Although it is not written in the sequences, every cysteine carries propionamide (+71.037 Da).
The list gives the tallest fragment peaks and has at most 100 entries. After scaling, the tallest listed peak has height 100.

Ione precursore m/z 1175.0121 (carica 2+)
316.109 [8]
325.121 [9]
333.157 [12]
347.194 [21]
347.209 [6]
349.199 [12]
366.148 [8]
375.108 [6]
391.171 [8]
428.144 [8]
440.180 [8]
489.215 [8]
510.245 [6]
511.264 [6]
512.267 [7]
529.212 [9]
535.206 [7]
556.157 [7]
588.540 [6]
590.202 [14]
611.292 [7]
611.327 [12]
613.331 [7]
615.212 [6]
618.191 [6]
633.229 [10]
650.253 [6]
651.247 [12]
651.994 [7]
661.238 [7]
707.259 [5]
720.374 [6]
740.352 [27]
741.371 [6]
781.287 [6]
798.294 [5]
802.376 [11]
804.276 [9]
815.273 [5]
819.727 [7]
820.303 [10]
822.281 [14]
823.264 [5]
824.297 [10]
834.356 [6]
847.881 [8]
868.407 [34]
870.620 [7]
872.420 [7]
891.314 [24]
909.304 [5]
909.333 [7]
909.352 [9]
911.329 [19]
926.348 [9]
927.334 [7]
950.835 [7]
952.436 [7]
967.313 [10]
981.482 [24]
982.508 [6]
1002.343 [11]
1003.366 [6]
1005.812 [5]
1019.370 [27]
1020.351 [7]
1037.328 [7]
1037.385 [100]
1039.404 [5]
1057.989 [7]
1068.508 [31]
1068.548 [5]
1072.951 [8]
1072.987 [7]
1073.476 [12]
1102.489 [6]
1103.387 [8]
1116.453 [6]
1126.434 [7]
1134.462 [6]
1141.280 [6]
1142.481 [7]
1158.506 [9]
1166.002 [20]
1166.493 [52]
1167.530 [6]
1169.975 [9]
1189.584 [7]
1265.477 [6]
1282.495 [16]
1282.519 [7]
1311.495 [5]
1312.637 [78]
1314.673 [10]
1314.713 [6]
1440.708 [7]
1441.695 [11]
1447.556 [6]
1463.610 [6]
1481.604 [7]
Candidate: GFQDSDGDSQPFSLQETYEAK (0.99)
Modifications: none | Molecular formula: C101H145N25O40 | Mass error: +0.7 ppm | Matched intensity: 48% | Cleavages seen: 14 of 20 | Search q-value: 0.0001 | Protein: Septin-8 (SEPTIN8, Q92599) | Location: 309-329 | Taxon: Homo sapiens | Observed mass: 2348.010 Da
Peaks accounted for: 347.194 (y3), 611.292 (y5), 740.352 (y6), 868.407 (y7), 981.482 (y8), 1068.508 (y9), 1312.637 (y11), 1440.708 (y12), 1072.951 (y19++), 333.157 (b3), 535.206 (b5), 650.253 (b6), 707.259 (b7), 822.281 (b8), 909.333 (b9), 1037.385 (b10), 1481.604 (b14), 804.276 (b8-H2O), 891.314 (b9-H2O), 1019.370 (b10-H2O), 1020.351 (b10-NH3), 1463.610 (b14-H2O), 1166.002 (precursor-H2O++), 1166.493 (precursor-NH3++)

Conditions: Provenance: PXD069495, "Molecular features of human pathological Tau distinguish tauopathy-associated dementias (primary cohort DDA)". The sample was taken from Homo sapiens. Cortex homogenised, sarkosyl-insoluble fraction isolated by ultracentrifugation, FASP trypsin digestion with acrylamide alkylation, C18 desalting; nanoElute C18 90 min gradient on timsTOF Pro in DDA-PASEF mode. The sample: material: cerebral cortex; clinical group: Alzheimer disease; extract: sarkosyl-insoluble fraction. The enzyme used for digestion was trypsin. The instrument was timsTOF Pro.